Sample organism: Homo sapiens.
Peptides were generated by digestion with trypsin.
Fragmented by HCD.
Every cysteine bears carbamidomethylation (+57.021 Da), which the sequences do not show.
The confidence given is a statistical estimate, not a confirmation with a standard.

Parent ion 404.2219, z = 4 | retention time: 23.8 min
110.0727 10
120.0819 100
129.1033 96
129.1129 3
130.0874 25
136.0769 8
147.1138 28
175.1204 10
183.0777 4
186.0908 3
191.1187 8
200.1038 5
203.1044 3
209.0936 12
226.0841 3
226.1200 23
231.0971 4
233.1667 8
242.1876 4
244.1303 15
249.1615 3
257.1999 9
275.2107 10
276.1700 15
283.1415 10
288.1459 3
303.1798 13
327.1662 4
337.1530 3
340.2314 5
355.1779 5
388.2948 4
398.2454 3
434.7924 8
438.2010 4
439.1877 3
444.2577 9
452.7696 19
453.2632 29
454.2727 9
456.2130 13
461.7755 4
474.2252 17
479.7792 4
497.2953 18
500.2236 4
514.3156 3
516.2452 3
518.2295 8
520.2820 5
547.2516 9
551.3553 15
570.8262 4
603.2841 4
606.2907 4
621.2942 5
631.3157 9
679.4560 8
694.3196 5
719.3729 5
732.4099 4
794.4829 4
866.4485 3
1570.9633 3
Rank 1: DKTEFAQDKYIKK [0.99]
Modifications: none; Molecular formula: C73H116N18O23; Calculated mass: 1612.8461 Da; Mass error: +7.7 ppm; Share of listed intensity explained: 70%; Bond coverage: 10 of 12; Source protein: tRNA (adenine(58)-N(1))-methyltransferase non-catalytic subunit TRM6 (TRMT6, Q9UJA5); Protein's organism: Homo sapiens; Observed mass: 1612.858 Da; Order not shown by the fragments: D1-K2, T3-E4
Fragment ions:
147.1138  y1
275.2107  y2
388.2948  y3
551.3553  y4
679.4560  y5
340.2314  y5++
794.4829  y6
461.7755  y7++
497.2953  y8++
570.8262  y9++
244.1303  b2
474.2252  b4
621.2942  b5
355.1779  b9+++
129.1033  y1-H2O
130.0874  y1-NH3
257.1999  y2-H2O
452.7696  y7-H2O++
453.2632  y7-NH3++
226.1200  b2-H2O
327.1662  b3-H2O
456.2130  b4-H2O
603.2841  b5-H2O
200.1038  internal AQ
203.1044  internal TE-CO
231.0971  internal TE
242.1876  internal IK
520.2820  internal DKYI
120.0819  F immonium
136.0769  Y immonium